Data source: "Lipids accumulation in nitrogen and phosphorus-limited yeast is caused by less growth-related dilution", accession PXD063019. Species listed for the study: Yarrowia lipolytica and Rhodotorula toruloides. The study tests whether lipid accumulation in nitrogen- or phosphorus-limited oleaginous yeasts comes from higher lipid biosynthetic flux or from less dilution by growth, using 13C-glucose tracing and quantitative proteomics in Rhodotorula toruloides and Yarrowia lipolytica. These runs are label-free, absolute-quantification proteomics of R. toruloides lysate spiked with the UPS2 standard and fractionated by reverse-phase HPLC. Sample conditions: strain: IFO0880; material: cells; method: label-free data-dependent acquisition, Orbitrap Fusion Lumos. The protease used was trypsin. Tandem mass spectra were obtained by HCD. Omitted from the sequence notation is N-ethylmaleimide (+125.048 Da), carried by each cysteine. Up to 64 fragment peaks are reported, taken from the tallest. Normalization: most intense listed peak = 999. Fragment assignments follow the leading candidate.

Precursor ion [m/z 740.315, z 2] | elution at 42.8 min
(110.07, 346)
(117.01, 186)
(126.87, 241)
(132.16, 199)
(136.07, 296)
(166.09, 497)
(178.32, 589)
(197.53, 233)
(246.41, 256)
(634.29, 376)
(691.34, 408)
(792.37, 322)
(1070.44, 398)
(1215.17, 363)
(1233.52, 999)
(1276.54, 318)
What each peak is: 136.07 (immonium Y); 792.37 (y8); 1070.44 (y10); 1233.52 (y11)
Shortlist:
* VM[Oxidation]YDYSSPGSAMR | 0.90
Elemental formula: C62H94N16O22S2; Theoretical neutral mass: 1478.6170 Da; Measured neutral mass: 1478.615 Da